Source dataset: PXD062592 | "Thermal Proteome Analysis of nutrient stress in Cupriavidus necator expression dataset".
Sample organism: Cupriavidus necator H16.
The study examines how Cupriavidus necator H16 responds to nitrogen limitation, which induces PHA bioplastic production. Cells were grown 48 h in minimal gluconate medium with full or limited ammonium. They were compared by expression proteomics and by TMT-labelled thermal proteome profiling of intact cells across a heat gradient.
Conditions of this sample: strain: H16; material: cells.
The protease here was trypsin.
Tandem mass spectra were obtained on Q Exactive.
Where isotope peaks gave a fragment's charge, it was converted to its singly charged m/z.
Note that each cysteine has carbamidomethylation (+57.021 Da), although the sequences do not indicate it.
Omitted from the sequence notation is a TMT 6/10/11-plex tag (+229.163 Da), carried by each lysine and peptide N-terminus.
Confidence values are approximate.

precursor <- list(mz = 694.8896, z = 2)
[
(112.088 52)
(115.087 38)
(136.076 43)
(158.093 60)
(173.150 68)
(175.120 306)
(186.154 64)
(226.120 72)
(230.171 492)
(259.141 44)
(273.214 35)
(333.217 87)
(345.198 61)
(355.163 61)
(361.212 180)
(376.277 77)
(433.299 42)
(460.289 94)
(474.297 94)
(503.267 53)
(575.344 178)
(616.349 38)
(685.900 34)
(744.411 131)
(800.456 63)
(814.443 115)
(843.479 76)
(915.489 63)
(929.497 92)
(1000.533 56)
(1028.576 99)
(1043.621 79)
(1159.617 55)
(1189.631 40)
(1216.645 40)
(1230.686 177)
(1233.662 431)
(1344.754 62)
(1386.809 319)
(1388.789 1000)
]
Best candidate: MITPQEALTR - 0.99
Modifications: only the fixed ones
Precursor error: -3.6 ppm
Intensity explained: 61%
Bond coverage: 7 of 9
Observed mass: 1387.765 Da
Order taken from the database: P4-Q5, L8-T9
Fragment annotation: [(1388.789, "parent"), (230.171, "cleaved tag"), (175.120, "y1"), (361.212, "b1"), (575.344, "b3"), (814.443, "y7"), (1028.576, "y9"), (460.289, "y4"), (474.297, "b2"), (929.497, "b6"), (333.217, "a1"), (800.456, "b5"), (915.489, "y8"), (355.163, "internal-PQE"), (158.093, "y1-NH3"), (1000.533, "b7"), (112.088, "immonium R-NH3"), (259.141, "y2-NH3")]